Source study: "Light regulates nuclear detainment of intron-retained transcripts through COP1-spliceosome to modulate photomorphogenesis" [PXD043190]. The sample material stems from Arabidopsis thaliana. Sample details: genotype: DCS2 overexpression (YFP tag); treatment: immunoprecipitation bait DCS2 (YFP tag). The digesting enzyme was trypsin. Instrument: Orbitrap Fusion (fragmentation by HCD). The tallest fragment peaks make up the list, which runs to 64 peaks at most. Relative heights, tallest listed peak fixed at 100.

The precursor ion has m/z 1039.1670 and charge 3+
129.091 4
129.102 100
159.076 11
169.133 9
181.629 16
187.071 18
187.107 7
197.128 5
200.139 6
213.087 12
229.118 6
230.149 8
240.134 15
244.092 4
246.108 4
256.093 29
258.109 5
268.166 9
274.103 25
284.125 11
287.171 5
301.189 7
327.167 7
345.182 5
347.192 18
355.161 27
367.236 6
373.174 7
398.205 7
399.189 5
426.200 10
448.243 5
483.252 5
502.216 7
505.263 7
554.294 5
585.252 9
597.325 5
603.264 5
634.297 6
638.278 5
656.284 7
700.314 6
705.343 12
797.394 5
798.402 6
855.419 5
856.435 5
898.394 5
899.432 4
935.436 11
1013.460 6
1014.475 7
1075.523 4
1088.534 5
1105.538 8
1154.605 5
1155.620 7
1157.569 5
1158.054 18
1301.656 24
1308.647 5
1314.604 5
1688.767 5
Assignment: DASVETAKPDAAASGEGEKPVAVTEAEGTKAE
P(correct): 0.99
Chemical formula: C129H211N35O54; Monoisotopic mass: 3114.4841 Da; Residues whose order the peaks leave open: D1-A2, A7-K8, A11-S14, G15-K19, P20-V21, A22-V23, T24-E25, K30-E32
Annotated peaks:
| m/z | ion |
|---|---|
| 256.09 | b3-H2O |
| 355.16 | b4-H2O |
| 274.10 | b3 |
| 1301.66 | y13 |
| 187.07 | b2 |
| 347.19 | y3 |
| 705.34 | y7 |
| 213.09 | PD internal |
| 159.08 | a2 |
| 284.13 | PDA internal |
| 935.44 | y9 |
| 426.20 | PDAAA internal |
| 585.25 | b6-H2O |
| 268.17 | PVA internal |
| 169.13 | PV-CO internal |
| 230.15 | TK internal |
| 1105.54 | y11 |
| 505.26 | y5 |
| 1014.48 | b10 |
| 187.11 | SV internal |
| 502.22 | b5 |
| 656.28 | b7-H2O |
| 373.17 | b4 |
| 301.19 | TAK internal |
| 229.12 | VE internal |
| 200.14 | AK internal |
| 634.30 | y6 |
| 367.24 | PVAV internal |
| 1314.60 | b14 |
| 603.26 | b6 |
| 448.24 | y4 |
| 258.11 | DAA internal |
| 197.13 | PV internal |
| 287.17 | GTK internal |
| 1157.57 | y24²⁺ |
| 597.33 | PVAVTE internal |
| 899.43 | b9 |
| 246.11 | a3 |
| 244.09 | GEG internal |